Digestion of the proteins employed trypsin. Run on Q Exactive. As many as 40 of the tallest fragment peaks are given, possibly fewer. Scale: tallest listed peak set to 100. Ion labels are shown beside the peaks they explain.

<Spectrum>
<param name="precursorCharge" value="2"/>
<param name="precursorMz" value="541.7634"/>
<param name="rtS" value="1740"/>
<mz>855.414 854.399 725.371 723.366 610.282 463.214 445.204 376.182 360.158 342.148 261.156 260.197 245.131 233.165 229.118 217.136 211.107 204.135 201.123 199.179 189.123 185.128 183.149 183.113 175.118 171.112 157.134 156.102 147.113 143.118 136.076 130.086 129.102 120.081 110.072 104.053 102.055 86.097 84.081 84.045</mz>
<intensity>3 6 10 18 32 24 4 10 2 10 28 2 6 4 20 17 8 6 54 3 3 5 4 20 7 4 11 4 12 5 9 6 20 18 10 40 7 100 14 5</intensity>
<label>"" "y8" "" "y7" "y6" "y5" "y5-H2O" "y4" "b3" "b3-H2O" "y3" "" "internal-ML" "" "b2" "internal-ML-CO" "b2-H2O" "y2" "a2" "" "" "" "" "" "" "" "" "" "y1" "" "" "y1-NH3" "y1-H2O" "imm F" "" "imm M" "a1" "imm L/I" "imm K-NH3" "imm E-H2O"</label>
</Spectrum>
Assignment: EVMLFSDGGK 0.99
Mods: none | Calculated monoisotopic mass: 1081.5114 Da | Mass error: +0.8 ppm | Matched intensity: 82% | Cleavages seen: 8 of 9 | Observed mass: 1081.512 Da | Residues the ladder does not order: E1-V2